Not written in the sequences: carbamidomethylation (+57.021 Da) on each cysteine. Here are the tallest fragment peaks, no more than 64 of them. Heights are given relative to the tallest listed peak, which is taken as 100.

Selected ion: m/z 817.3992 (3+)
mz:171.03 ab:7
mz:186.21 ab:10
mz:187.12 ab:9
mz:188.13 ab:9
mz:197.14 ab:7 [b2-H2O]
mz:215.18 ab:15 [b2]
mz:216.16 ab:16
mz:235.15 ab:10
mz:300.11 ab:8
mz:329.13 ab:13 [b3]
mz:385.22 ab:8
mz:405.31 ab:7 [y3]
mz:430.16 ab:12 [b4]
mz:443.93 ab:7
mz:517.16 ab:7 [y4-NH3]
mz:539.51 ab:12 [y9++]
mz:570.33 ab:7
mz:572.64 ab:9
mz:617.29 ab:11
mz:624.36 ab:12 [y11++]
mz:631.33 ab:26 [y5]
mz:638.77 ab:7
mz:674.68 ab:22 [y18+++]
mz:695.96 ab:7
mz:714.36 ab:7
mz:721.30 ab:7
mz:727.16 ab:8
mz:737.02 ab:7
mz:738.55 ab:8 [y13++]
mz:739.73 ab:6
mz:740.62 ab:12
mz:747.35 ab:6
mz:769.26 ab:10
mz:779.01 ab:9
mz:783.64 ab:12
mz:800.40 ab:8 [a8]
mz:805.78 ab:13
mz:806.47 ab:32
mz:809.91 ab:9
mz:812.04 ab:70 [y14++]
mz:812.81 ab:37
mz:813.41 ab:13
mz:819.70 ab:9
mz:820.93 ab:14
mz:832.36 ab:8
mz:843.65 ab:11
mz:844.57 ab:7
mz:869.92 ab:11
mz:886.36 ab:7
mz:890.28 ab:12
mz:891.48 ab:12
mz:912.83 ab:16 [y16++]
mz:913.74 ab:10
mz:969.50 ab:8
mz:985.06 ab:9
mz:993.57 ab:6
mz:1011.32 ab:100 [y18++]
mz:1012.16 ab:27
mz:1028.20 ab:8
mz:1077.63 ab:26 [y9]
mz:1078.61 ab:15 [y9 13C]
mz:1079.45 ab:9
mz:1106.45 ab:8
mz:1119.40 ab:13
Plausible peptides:
1) LTNTPVSDFLDGIPHPDPETER (confidence 0.99)
Modifications: none | Chemical formula: C107H164N28O38 | Monoisotopic mass: 2449.1761 Da | Error: -0.1 ppm | Matched intensity: 43% | Bonds covered: 10 of 21 | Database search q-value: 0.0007 | Measured neutral mass: 2449.176 Da | Stretches of unproven order: L1-T2, P5-V6, S7-D8, L10-D11, G12-I13, P14-D17, P18-E19, T20-R22

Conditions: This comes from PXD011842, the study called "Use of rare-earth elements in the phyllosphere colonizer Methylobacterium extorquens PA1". The sample was sourced from Methylorubrum extorquens PA1. Sample details: strain: PA1; material: bacterial cells; setting: in planta (Arabidopsis thaliana phyllosphere). Protein digestion was performed with trypsin. Spectra from Orbitrap Fusion, fragmentation method HCD. Low-resolution MS/MS; allow 0.5 m/z on fragment masses.